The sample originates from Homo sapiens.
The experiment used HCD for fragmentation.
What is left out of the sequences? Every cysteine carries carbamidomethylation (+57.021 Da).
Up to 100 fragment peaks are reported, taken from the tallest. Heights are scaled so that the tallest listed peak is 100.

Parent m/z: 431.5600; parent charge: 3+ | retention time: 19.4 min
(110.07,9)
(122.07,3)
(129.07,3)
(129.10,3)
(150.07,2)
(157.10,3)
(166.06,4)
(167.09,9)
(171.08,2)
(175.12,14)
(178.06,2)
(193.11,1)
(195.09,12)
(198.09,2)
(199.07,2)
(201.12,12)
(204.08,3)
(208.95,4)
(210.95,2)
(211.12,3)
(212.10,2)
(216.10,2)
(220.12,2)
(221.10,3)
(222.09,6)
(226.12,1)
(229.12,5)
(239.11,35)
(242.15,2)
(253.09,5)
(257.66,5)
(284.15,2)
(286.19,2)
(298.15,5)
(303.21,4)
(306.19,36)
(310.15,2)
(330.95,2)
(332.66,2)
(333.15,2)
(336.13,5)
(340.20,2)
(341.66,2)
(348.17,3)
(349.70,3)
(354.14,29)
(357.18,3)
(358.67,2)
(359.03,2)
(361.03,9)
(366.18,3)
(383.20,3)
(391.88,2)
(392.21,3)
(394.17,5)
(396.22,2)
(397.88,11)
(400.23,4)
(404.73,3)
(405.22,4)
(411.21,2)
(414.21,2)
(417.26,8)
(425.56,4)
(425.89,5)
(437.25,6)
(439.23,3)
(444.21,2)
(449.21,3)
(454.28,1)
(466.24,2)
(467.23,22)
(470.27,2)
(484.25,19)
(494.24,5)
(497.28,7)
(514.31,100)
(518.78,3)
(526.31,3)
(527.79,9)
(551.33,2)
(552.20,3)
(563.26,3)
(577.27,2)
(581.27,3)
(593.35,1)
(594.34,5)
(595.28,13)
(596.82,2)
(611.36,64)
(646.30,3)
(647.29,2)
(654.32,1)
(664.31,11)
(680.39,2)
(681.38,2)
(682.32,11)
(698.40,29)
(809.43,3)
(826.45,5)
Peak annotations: 514.31 y4, 611.36 y5, 306.19 y5++, 239.11 b2, 698.40 y6, 354.14 b3, 467.23 b4, 175.12 y1, 595.28 b5, 201.12 int DL-CO, 682.32 b6, 664.31 b6-H2O, 397.88 y10+++, 110.07 Imm-H, 527.79 y9++, 417.26 y3, 497.28 y4-NH3, 437.25 int PPNK, 253.09 int HD, 594.34 y5-NH3, 494.24 int HDLQ, 336.13 b3-H2O, 257.66 y4++, 425.89 parent-H2O+++ M+1, 298.15 b5++, 229.12 int DL, 826.45 y7, 405.22 y7-NH3++, 425.56 parent-H2O+++, 400.23 y3-NH3, 303.21 y2, 439.23 a4, 366.18 int HDL, 404.73 y7-H2O++, 809.43 y7-NH3, 221.10 b2-H2O, 357.18 int DLQ, 211.12 a2, 449.21 b4-H2O, 349.70 y6++, 518.78 y9-H2O++, 470.27 y8++, 680.39 y6-H2O, 681.38 y6-NH3, 286.19 y2-NH3, 340.20 int PNK, 332.66 b6-H2O++, 577.27 b5-H2O, 212.10 int PN, 198.09 int QS-H2O, 242.15 int LQ, 444.21 int DLQS, 341.66 b6++, 216.10 int QS, 654.32 a6
Suggested sequence: THDLQSPPNKR (strong, 90%)
Modifications: none
Precursor error: -4.0 ppm
Intensity explained: 78%
Bond coverage: 10 of 10
Protein match: Regulator of G-protein signaling 3 (RGS3, P49796)
Organism: Homo sapiens
Measured neutral mass: 1291.658 Da